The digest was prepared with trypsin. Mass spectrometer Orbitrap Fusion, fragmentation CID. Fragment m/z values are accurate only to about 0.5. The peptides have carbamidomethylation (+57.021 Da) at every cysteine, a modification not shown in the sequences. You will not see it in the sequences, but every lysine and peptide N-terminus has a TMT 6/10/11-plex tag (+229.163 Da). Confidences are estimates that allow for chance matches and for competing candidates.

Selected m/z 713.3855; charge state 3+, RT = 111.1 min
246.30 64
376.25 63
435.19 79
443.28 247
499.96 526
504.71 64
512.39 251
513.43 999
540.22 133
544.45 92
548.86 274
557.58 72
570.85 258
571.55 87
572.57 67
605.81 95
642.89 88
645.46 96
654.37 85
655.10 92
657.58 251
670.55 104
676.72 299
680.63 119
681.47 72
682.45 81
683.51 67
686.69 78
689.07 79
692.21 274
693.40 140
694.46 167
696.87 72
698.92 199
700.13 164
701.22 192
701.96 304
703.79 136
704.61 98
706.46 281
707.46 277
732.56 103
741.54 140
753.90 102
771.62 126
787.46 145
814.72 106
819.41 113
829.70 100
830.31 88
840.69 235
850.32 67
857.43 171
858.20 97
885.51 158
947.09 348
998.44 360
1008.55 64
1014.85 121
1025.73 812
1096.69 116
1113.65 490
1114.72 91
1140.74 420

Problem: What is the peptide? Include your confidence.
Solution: ENALNNLDPNIELNVAR, probability 99%

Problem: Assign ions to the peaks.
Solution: 513.43 is y9++; 1025.73 is y9; 499.96 is b7++; 1113.65 is b8; 1140.74 is y10; 998.44 is b7; 947.09 is b15++; 570.85 is y10++; 657.58 is b4; 840.69 is b13++; 885.51 is b6; 741.54 is y13++; 771.62 is b5; 814.72 is y7; 605.81 is b9++; 544.45 is b3; 1114.72 is b8 M+1; 557.58 is b8++; 1008.55 is y9-NH3; 246.30 is y2